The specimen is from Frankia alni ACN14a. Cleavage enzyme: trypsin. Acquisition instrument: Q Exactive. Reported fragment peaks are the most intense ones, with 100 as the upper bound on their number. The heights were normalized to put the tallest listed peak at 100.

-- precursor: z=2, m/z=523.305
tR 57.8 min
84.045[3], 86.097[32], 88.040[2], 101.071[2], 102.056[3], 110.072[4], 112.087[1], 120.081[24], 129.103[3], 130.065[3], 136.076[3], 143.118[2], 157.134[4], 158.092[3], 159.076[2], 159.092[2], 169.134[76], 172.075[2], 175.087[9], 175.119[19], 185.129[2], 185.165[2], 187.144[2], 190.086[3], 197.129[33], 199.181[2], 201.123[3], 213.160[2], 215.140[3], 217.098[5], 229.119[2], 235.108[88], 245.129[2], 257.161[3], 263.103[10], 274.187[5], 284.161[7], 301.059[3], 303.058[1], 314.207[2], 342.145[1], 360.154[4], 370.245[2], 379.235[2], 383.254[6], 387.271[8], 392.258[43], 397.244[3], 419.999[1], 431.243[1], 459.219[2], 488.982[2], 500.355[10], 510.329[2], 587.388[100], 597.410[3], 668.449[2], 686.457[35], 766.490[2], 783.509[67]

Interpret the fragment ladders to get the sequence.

The uncharged mass of the precursor at m/z 523.305 (2+) is 1044.595 Da.

Series: y; read from: C-terminus; start: water plus a proton (19.018):
y1 175.119: +156.101 = R
y2 274.187: +99.068 = V
y3 387.271: +113.084 = L/I
y4 500.355: +113.084 = L/I
y5 587.388: +87.033 = S
y6 686.457: +99.069 = V
y7 783.509: +97.052 = P
Gap from the last y ion to MH+: 262.09 = perhaps D + F, or M + M (order unknown)

b-ion series, N-terminus onward, starting at 1.007 (a proton):
b2 263.103: +262.096 = perhaps D + F, or M + M (order unknown)
b3 360.154: +97.051 = P
b4 459.219: +99.065 = V

Together the steps give <gap 262.096>PVSLLVR, with each open stretch written as its mass. Any L could be I.

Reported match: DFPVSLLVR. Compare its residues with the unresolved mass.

Gap 262.096 -> DF (262.095)
The whole peptide comes to 1044.597 Da, against 1044.595 measured.

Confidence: secure
Peaks accounted for:
L/I immonium	86.097
a1	88.040
R-NH3 immonium	112.087
F immonium	120.081
y1-NH3	158.092
internal PV-CO	169.134
y1	175.119
internal LV-CO	185.165
internal PV	197.129
internal SL	201.123
internal LV	213.160
a2	235.108
internal FP	245.129
y2-NH3	257.161
b2	263.103
y2	274.187
internal PVS	284.161
internal SLL	314.207
b3-H2O	342.145
b3	360.154
y3-NH3	370.245
y7-H2O²⁺	383.254
y3	387.271
y7²⁺	392.258
internal PVSL	397.244
b4	459.219
y4	500.355
internal PVSLL	510.329
y5	587.388
y6-H2O	668.449
y6	686.457
y7	783.509